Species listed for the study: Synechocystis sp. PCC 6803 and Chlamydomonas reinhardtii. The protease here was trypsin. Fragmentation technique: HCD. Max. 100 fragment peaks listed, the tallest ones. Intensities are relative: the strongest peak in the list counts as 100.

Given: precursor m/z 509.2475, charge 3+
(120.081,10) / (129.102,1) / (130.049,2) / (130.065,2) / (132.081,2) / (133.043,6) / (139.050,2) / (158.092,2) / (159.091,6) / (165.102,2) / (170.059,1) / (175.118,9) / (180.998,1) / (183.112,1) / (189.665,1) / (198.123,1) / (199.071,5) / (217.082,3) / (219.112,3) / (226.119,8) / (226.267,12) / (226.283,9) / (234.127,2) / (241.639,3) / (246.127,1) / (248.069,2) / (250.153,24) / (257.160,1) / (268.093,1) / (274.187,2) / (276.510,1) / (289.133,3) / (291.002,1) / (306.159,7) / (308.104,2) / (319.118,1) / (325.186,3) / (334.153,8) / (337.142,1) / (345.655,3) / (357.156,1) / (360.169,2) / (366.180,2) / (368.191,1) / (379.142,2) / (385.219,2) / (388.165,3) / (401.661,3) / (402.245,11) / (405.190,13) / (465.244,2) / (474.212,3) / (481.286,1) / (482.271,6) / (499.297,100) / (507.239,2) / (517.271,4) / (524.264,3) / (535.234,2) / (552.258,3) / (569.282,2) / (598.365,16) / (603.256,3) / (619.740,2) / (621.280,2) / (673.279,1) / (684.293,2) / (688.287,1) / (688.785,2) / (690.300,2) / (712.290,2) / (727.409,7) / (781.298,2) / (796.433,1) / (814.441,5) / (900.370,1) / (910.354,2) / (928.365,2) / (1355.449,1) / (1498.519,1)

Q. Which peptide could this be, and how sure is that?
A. {"WFAFC(+57.02)SEVPQVR": "99%"}

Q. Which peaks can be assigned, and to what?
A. 120.081 imm. F; 133.043 imm. C(cam); 158.092 y1-NH3; 159.091 imm. W; 175.118 y1; 198.123 internal PQ-CO; 199.071 internal SE-H2O; 217.082 internal SE; 219.112 internal FA; 226.119 internal PQ; 241.639 y4-NH3++; 248.069 internal C(+57.02)S; 250.153 y4++; 257.160 y2-NH3; 274.187 y2; 306.159 a2; 308.104 internal FC(+57.02); 325.186 internal VPQ; 334.153 b2; 366.180 internal FAF; 379.142 internal AFC(+57.02); 385.219 y3-NH3; 402.245 y3; 405.190 b3; 481.286 y4-H2O; 482.271 y4-NH3; 499.297 y4; 524.264 a4; 552.258 b4; 598.365 y5; 684.293 a5; 712.290 b5; 727.409 y6; 796.433 y7-H2O; 814.441 y7; 900.370 a7; 910.354 b7-H2O; 928.365 b7

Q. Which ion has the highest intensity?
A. The m/z 499.297 peak is y4, meaning the last 4 residues (PQVR), charge 1+.